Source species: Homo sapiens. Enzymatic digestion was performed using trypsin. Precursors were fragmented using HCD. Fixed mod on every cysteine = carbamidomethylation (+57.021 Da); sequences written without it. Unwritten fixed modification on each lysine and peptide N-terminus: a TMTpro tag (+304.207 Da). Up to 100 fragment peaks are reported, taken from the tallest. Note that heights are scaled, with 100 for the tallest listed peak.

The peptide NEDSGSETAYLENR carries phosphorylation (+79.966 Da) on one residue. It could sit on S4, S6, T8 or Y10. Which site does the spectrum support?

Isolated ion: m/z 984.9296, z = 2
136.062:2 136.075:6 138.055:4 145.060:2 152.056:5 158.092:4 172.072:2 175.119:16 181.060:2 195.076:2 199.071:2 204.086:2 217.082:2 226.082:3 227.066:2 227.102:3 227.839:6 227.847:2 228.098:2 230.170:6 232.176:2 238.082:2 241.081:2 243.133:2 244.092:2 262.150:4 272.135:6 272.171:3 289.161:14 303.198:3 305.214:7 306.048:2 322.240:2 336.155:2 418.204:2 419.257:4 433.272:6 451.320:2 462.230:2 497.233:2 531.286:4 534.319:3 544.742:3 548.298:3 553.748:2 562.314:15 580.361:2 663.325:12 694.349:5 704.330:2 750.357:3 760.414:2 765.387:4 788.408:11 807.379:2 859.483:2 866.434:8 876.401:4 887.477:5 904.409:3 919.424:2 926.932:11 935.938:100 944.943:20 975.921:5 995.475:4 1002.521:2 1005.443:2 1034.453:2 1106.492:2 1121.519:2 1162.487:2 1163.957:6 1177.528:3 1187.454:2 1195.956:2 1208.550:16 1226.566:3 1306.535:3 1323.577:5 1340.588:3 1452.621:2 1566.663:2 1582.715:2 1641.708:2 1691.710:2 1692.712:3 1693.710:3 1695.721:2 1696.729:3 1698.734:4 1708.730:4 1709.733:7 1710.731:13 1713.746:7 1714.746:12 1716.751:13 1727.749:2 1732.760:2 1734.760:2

Modification site S6, peptide NEDSGS(ph)ETAYLENR. b4 at 750.357 and b5 at 807.379 can be matched with the modification on S6, but not with it on S4. y7 at 866.434 and y8 at 995.475: consistent with S6, not with T8. Agreement with y5 at 694.349, y6 at 765.387 and y7 at 866.434 is found for S6 but not for Y10.

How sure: very high, 99%
Peak annotations:
175.119	y1
289.161	y2
418.204	y3
531.286	y4
694.349	y5
765.387	y6
866.434	y7
995.475	y8
1306.535	y11
419.257	b1
548.298	b2
663.325	b3
750.357	b4
807.379	b5
158.092	y1-NH3
272.135	y2-NH3
1121.519	y10-H3PO4
1208.550	y11-H3PO4
1323.577	y12-H3PO4
1452.621	y13-H3PO4
876.401	b6-H3PO4
1005.443	b7-H3PO4
1106.492	b8-H3PO4
1177.528	b9-H3PO4
1340.588	b10-H3PO4
1582.715	b12-H3PO4
935.938	parent-H3PO4²⁺
975.921	parent-H2O²⁺
145.060	internal SG
226.082	internal EN-H2O
243.133	internal LE
244.092	internal EN
336.155	internal TAY
136.075	immonium Y
305.214	tag ion